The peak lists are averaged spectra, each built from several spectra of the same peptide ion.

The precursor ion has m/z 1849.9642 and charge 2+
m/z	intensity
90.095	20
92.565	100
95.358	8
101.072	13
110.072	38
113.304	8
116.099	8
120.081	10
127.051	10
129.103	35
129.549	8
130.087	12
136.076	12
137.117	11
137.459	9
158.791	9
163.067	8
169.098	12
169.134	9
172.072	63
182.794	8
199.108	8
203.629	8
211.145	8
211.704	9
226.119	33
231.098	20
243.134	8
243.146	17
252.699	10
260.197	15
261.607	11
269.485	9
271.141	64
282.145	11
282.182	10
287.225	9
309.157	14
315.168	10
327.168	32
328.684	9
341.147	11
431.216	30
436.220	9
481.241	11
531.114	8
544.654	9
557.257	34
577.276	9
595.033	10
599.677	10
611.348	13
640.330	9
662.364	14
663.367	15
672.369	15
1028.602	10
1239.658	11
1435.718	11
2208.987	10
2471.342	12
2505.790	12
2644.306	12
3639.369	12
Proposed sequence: GNVINLSLGFSHPVDHQLPAGITAECPTQTEIVLK [60%]
Peak labels:
90.095	20	?
92.565	100	?
95.358	8	?
101.072	13	imm(Q)
110.072	38	imm(H)
113.304	8	?
116.099	8	?
120.081	10	imm(F)
127.051	10	?
129.103	35	y(1)-H2O
129.549	8	?
130.087	12	y(1)-NH3
136.076	12	?
137.117	11	?
137.459	9	?
158.791	9	?
163.067	8	?
169.098	12	?
169.134	9	?
172.072	63	b(2)
182.794	8	?
199.108	8	?
203.629	8	?
211.145	8	?
211.704	9	?
226.119	33	internal-PAG
231.098	20	?
243.134	8	?
243.146	17	a(3)
252.699	10	?
260.197	15	y(2)
261.607	11	?
269.485	9	?
271.141	64	b(3)
282.145	11	?
282.182	10	internal-LPA
287.225	9	?
309.157	14	internal-PTQ-H2O
315.168	10	internal-NLS
327.168	32	internal-PTQ
328.684	9	?
341.147	11	?
431.216	30	?
436.220	9	?
481.241	11	b(5)-NH3
531.114	8	?
544.654	9	?
557.257	34	internal-PTQTE
577.276	9	internal-PVDHQ
595.033	10	?
599.677	10	?
611.348	13	b(6)
640.330	9	?
662.364	14	?
663.367	15	?
672.369	15	?
1028.602	10	y(9)
1239.658	11	b(12)
1435.718	11	?
2208.987	10	?
2471.342	12	?
2505.790	12	?
2644.306	12	?
3639.369	12	?

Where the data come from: The biological source of the sample is Escherichia coli. Precursor fragmentation: HCD.